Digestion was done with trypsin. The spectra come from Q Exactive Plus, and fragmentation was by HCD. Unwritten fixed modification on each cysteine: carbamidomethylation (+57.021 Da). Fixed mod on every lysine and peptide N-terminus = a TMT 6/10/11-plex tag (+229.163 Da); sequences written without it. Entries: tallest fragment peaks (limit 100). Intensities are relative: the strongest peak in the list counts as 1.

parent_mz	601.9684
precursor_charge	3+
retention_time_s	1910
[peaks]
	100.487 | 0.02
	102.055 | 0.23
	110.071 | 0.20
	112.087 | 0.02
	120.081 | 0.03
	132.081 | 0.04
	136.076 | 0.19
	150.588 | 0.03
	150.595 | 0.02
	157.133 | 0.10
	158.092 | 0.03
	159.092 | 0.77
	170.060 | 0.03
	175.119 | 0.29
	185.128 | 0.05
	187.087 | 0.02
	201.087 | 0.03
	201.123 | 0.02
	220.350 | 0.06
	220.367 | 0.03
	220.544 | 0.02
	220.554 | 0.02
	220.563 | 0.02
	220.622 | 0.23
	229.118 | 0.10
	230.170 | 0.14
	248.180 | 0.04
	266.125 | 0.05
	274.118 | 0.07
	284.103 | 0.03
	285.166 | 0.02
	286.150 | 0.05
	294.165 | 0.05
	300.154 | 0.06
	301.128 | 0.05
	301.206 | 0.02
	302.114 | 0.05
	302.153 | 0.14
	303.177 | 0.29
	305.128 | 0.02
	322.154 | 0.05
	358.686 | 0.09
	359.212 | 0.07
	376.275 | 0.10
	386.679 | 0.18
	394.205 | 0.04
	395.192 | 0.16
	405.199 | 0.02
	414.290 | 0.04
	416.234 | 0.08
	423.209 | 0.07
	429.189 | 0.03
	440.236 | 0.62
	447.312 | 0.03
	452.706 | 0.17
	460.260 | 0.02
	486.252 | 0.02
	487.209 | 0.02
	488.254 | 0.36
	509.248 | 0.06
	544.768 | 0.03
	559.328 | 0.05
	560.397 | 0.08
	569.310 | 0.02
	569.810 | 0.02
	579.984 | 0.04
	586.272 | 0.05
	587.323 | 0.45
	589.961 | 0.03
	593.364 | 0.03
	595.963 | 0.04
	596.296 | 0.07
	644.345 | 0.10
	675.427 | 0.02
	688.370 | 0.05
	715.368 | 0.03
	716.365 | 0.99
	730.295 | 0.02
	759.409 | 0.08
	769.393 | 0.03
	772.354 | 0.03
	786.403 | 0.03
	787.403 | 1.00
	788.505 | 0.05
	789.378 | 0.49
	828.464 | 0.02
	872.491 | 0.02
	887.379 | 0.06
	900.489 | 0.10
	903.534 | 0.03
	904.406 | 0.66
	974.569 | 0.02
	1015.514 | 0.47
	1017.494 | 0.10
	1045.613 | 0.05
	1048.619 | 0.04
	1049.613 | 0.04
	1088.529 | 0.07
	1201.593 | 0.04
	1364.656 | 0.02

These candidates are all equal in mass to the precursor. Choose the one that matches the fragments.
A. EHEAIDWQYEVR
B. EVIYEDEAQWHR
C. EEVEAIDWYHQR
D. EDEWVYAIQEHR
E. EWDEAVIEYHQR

Choice C, EEVEAIDWYHQR. Per candidate, the matched b and y ions number 2 for A, 2 for B, 22 for C, 4 for D and 10 for E.

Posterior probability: 0.99
Assigned peaks: imm. E at 102.055; imm. H at 110.071; imm. R-NH3 at 112.087; imm. Y at 136.076; internal AI-CO at 157.133; y1-NH3 at 158.092; imm. W at 159.092; y1 at 175.119; internal AI at 185.128; internal EA at 201.087; internal EV-CO at 201.123; y3++ at 220.622; internal EV at 229.118; whole tag at 230.170; internal HQ at 266.125; internal DW-CO at 274.118; y2-H2O at 285.166; y2-NH3 at 286.150; internal VEA at 300.154; internal YH at 301.128; internal DW at 302.114; y4++ at 302.153; y2 at 303.177; b1 at 359.212; y5-NH3++ at 386.679; y5++ at 395.192; y3-NH3 at 423.209; internal YHQ at 429.189; y3 at 440.236; y6++ at 452.706; a2 at 460.260; internal WYH at 487.209; b2 at 488.254; y7++ at 509.248; y8++ at 544.768; a3 at 559.328; b3-H2O at 569.310; y4-NH3 at 586.272; b3 at 587.323; parent-H2O+++ at 595.963; parent-NH3+++ at 596.296; a4 at 688.370; b4 at 716.365; a5 at 759.409; b5-H2O at 769.393; y5-NH3 at 772.354; b5 at 787.403; y5 at 789.378; a6 at 872.491; y6-NH3 at 887.379; b6 at 900.489; y6 at 904.406; b7 at 1015.514; y7 at 1017.494; y8 at 1088.529; b8 at 1201.593; b9 at 1364.656